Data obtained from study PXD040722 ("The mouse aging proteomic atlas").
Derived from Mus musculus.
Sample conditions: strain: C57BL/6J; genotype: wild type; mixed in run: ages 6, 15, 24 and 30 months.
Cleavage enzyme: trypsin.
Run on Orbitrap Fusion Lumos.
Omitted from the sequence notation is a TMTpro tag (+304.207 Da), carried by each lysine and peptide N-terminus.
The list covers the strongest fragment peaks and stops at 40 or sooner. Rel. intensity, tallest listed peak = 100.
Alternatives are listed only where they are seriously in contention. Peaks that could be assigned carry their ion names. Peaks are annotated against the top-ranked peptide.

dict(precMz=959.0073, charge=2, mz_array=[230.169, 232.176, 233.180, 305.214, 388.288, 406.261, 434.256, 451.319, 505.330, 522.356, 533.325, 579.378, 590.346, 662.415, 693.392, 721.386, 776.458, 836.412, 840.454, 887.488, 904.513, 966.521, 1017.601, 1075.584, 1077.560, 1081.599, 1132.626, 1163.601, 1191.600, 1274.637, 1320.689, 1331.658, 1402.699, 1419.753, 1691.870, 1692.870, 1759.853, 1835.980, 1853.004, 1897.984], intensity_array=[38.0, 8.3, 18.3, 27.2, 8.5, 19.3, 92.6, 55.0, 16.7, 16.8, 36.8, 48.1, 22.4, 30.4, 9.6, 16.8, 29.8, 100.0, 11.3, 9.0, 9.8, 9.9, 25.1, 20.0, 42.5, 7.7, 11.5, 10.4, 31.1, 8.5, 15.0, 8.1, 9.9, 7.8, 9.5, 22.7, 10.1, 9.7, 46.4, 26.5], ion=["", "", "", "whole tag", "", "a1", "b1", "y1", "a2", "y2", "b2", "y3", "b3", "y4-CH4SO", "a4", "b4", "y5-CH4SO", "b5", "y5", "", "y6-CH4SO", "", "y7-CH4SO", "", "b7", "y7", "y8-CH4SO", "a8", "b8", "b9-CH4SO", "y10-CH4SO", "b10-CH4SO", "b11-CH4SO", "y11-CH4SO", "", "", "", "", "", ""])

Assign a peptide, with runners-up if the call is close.
1) EVGMDLQNM(+15.99)GAK (99%)